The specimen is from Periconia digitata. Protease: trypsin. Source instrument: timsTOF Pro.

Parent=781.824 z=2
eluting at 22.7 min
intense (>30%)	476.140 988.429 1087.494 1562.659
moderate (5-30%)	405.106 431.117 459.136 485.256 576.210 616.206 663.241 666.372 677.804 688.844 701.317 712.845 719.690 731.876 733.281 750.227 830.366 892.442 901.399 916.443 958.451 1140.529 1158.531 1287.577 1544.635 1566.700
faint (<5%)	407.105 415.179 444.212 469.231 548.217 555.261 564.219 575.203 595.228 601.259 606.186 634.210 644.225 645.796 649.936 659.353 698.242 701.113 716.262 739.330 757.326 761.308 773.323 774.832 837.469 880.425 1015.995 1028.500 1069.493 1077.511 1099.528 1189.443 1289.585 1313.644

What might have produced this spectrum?
C(cam)DEAVSAEYEFSR (confidence 99%)

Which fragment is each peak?
- 701.32: y5
- 830.37: y6
- 901.40: y7
- 988.43: y8
- 1087.49: y9
- 1158.53: y10
- 1287.58: y11
- 405.11: b3
- 476.14: b4
- 575.20: b5
- 733.28: b7
- 1069.49: y9-H2O
- 1140.53: y10-H2O
- 644.23: b6-H2O
- 415.18: internal-DEAV

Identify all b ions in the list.
b3, b4, b5 and b7.

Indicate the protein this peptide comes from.
D-xylose 1-dehydrogenase (NADP(+), D-xylono-1,5-lactone-forming) (PDIGIT_LOCUS8710, A0A9W4UG89), residues 238 to 250.